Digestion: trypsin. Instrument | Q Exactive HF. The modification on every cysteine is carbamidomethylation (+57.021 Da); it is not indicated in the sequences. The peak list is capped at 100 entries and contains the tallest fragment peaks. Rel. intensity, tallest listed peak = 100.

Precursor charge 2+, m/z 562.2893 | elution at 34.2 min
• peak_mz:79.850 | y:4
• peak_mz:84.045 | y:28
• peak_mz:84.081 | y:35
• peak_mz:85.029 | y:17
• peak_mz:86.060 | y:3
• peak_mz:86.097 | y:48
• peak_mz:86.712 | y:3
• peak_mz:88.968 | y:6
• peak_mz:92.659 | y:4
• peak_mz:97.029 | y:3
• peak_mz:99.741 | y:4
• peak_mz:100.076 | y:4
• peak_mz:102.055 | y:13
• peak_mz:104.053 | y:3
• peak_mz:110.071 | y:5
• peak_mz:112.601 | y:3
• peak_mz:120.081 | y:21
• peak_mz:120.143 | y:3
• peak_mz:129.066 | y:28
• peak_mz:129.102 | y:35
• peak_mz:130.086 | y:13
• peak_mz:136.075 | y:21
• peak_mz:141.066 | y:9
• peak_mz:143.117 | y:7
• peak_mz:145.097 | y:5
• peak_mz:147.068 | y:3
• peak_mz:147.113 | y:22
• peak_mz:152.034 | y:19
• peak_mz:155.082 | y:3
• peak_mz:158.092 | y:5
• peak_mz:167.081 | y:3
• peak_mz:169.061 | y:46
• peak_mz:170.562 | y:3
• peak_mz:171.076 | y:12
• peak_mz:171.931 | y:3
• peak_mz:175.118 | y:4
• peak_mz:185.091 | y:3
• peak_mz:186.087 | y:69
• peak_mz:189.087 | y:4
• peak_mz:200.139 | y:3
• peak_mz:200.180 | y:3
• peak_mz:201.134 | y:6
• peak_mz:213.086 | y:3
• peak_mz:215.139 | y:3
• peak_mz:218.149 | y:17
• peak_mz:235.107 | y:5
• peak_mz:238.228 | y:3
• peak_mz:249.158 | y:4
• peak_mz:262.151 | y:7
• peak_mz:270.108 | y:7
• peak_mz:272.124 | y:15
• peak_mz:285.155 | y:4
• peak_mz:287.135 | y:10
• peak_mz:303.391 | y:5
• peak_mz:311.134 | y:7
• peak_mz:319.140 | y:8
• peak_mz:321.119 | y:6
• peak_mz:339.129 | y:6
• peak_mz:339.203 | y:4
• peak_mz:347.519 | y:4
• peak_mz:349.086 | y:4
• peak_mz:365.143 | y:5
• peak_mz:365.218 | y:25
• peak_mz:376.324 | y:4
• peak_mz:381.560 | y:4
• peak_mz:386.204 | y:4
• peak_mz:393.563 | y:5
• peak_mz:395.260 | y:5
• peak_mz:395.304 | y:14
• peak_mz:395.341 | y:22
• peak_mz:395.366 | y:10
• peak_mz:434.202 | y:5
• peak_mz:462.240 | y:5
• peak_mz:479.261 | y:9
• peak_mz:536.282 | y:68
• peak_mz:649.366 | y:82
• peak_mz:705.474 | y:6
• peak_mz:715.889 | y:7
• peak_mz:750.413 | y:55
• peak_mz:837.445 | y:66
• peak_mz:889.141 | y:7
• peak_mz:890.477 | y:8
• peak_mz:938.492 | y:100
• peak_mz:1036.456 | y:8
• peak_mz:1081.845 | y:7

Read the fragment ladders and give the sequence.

The 2+ precursor ion, m/z 562.2893, has neutral mass 1122.564 Da.

y ladder, read from the C-terminal end, beginning with water plus a proton (19.018):
y1 147.113: +128.095 = K
y2 218.149: +71.036 = A
y3 365.218: +147.069 = F
y4 479.261: +114.043 = N
y5 536.282: +57.021 = G
y6 649.366: +113.084 = L/I
y7 750.413: +101.047 = T
y8 837.445: +87.032 = S
y9 938.492: +101.047 = T
Intact peptide (MH+) less the final y ion: 185.08 = a gap consistent with A + N, or G + Q

Starting from a proton (1.007), the b series reads from the N-terminus:
b2 186.087: +185.080 = a gap consistent with A + N, or G + Q
b3 287.135: +101.048 = T

Result: [185.080 Da]TSTLGNFAK, incomplete where a mass is shown. Mass does not tell L from I, so L stands for either.

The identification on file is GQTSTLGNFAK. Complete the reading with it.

The gap of 185.080 is GQ, calculated 185.080.
Peptide mass: 1122.567 Da (calculated).

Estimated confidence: confident, 99%
What each peak is: y9 at 938.492, y6 at 649.366, b2 at 186.087, y5 at 536.282, y8 at 837.445, y7 at 750.413, Imm-L/I at 86.097, b2-NH3 at 169.061, y1-H2O at 129.102, Imm-K-NH3 at 84.081, Imm-Q-NH3 at 84.045, y3 at 365.218, y1 at 147.113, Imm-F at 120.081, y2 at 218.149, y1-NH3 at 130.086, int TS-H2O at 171.076, b3 at 287.135, y4 at 479.261, int GNF at 319.140, b3-NH3 at 270.108, a2 at 158.092, int LGN at 285.155, int TLGN at 386.204, int TS at 189.087, int TL at 215.139, y2-H2O at 200.139